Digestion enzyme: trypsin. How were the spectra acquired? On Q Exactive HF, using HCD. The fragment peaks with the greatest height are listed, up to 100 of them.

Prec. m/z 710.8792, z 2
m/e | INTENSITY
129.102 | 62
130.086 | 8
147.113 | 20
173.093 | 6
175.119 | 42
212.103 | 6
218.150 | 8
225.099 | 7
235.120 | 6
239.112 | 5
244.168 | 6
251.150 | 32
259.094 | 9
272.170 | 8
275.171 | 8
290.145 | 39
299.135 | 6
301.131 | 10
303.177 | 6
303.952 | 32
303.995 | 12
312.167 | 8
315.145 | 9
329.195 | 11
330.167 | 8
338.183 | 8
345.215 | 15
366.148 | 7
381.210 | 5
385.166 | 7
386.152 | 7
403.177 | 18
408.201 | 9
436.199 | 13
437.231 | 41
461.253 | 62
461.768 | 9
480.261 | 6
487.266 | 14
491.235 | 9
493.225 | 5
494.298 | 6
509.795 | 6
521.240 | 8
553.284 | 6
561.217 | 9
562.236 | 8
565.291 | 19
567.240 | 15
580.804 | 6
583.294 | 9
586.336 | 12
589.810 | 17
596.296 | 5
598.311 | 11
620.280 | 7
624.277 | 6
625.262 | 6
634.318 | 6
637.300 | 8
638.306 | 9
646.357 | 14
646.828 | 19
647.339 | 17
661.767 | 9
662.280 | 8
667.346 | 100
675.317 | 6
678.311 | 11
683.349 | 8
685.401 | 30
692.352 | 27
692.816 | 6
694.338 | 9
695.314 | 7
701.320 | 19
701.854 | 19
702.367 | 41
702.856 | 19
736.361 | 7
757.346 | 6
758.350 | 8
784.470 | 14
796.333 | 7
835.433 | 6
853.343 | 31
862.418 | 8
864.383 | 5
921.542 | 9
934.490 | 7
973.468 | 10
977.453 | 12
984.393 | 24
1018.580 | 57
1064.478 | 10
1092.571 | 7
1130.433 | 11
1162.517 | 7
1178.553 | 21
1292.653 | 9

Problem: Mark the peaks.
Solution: {"y1": 175.119, "y3-NH3": 312.167, "y3": 329.195, "b3-H2O": 385.166, "b3-NH3": 386.152, "b3": 403.177, "y5": 487.266, "y10++": 509.795, "y11-H2O++": 580.804, "y6": 586.336, "y11++": 589.810, "b5": 637.300, "y12-NH3++": 638.306, "y12++": 646.828, "y7": 685.401, "prec-NH3++": 702.367, "b6": 736.361, "y8": 784.470, "b7": 835.433, "y9": 921.542, "b8": 934.490, "y10": 1018.580, "b10": 1092.571, "y12": 1292.653}

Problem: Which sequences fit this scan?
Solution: KNC[Carbamidomethyl]PHVVVGTPGR [99%]

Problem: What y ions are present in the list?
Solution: y1, y3, y5, y6, y7, y8, y9, y10, y11 and y12.

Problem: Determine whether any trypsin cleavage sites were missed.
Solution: Count: 1. Location: after K1.

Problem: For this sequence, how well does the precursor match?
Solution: With a calculated m/z of 710.8775, the error comes to +2.4 ppm.